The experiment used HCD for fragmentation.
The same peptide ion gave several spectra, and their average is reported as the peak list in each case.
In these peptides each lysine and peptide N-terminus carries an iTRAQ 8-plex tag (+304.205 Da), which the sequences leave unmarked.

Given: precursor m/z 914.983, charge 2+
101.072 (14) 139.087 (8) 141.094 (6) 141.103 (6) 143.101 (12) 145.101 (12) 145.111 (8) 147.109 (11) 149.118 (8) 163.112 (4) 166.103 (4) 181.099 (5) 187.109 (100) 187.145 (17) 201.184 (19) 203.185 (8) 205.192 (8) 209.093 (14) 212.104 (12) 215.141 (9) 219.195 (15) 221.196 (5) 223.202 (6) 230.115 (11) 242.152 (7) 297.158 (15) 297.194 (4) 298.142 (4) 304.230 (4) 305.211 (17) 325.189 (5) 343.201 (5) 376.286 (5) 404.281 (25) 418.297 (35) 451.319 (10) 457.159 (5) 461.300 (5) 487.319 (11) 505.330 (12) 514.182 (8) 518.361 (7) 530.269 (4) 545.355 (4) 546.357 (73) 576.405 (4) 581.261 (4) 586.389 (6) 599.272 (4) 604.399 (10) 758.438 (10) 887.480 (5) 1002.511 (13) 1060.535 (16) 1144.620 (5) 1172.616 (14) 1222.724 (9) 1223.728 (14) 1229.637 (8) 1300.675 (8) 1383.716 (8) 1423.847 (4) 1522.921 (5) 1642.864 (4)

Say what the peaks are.
y2+ +PA at 187.109, b1+ +L at 418.297, b2+ +Q at 546.357, b4+ +PD at 758.438, b5+ +E at 887.480, b6+ +D at 1002.511, b8+ +GI at 1172.616, b9+ +G at 1229.637, b10+ +A at 1300.675, b13+ +TLQ at 1642.864, y3-H2O+ at 297.158, y3-NH3+ at 298.142, b11-H2O+ at 1383.716, a2+ at 518.361, a8+ at 1144.620, internal-GAT-H2O at 212.104, internal-GAT at 230.115, internal-IGA at 242.152, internal-TLQ-H2O at 325.189, internal-TLQ at 343.201, internal-PDED at 457.159, internal-PDEDG at 514.182, immonium Q at 101.072, tag ion at 305.211

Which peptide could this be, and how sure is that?
LQPDEDGIGATLQPA
Est. probability: 0.99